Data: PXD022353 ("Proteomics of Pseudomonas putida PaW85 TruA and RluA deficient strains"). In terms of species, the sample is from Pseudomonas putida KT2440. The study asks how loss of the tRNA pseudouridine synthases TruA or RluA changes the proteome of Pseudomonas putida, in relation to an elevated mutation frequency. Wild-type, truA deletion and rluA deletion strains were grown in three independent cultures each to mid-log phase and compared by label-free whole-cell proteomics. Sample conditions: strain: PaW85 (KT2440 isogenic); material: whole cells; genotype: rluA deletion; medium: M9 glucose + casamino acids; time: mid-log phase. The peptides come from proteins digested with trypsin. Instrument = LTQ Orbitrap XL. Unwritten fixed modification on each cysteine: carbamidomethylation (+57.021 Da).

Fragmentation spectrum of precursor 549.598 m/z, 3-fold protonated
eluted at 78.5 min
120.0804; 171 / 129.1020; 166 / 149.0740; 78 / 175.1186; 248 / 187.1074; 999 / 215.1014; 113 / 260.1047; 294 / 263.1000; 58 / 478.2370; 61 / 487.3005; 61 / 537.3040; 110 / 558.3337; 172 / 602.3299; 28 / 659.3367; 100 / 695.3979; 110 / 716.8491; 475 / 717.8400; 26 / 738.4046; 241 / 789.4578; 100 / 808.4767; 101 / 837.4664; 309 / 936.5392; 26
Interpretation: DVDDEHQLHAALQR
Reliability: 0.99
PTMs: none
Elemental formula: C68H107N23O25
Share of listed intensity explained: 64%
Bonds covered: 9 of 13
Protein: Sensory box protein (PP_2258, Q88KN2)
Position in protein: 217-230
Taxon: Pseudomonas putida
Residues the ladder does not order: D1-V2, D4-E5, A11-Q13
Identified fragments:
175.1186  y1
487.3005  y4
558.3337  y5
695.3979  y6
808.4767  y7
936.5392  y8
537.3040  y9++
659.3367  y11++
716.8491  y12++
478.2370  y12+++
215.1014  b2
187.1074  a2